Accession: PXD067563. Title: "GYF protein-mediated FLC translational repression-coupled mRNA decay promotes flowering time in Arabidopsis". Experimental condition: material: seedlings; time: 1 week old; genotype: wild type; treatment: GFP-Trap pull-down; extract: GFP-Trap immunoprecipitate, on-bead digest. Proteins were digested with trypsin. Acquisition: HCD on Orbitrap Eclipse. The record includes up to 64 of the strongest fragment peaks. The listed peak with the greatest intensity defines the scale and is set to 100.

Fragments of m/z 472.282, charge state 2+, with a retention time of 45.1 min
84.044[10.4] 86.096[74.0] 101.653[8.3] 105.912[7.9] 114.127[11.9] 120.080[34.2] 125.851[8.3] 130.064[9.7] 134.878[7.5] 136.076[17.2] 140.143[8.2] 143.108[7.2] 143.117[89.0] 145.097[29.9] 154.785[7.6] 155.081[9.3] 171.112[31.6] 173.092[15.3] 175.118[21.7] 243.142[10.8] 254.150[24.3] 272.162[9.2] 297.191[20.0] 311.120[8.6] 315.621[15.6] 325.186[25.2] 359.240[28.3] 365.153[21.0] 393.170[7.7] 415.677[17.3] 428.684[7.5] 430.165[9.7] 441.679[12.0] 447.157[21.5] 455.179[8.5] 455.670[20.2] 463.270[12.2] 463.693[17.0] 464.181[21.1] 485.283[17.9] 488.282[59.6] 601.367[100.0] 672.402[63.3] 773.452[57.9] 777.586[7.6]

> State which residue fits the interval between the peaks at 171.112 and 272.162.
Observed 101.050, residue mass 101.048, matched to threonine (T).

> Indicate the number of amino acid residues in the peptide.
Number of residues: 9.

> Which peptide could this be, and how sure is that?
1) GLTALELAR, confident, 99%

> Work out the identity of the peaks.
imm(E-H2O) 84.04; imm(L/I) 86.10; a2 143.12; internal-TA-CO 145.10; internal-TA-H2O 155.08; b2 171.11; internal-TA 173.09; y1 175.12; b3-H2O 254.15; b3 272.16; b4-H2O 325.19; y3 359.24; y4 488.28; y5 601.37; y6 672.40; y7 773.45

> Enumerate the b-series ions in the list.
b2 and b3.